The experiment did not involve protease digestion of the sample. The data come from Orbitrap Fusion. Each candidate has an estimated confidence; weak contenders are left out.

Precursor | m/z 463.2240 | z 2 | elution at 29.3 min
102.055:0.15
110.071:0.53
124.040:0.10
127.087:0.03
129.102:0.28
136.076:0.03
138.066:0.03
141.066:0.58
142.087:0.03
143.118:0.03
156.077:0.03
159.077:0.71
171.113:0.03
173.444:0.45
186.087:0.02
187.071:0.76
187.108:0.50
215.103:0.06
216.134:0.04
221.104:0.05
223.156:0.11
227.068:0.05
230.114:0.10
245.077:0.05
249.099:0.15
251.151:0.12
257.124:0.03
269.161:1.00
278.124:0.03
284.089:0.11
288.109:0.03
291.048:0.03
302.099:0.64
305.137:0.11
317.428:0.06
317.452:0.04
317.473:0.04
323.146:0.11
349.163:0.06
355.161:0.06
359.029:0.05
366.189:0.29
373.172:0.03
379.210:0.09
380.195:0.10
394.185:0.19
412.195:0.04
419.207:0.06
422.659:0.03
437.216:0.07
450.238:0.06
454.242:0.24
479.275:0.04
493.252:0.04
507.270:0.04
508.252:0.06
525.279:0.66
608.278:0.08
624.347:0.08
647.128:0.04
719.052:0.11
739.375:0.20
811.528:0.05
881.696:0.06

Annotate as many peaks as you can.
- imm. E, 102.06
- imm. H, 110.07
- internal VA-CO, 143.12
- a2, 159.08
- internal VA, 171.11
- internal GQ, 186.09
- b2, 187.07
- internal DV-CO, 187.11
- internal DV, 215.10
- internal ED-H2O, 227.07
- internal ED, 245.08
- y2-H2O, 251.15
- internal AGQ, 257.12
- y2, 269.16
- b3-H2O, 284.09
- b3, 302.10
- internal GQH, 323.15
- y3-H2O, 379.21
- y3-NH3, 380.20
- internal AGQH, 394.19
- y4-NH3, 437.22
- y4, 454.24
- y5-NH3, 508.25
- y5, 525.28
- y6, 624.35
- y7, 739.38

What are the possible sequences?
GEDVAGQHI [99%]

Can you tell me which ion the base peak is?
The annotation at m/z 269.161 is y2, which stands for the last 2 residues (HI), charge 1+.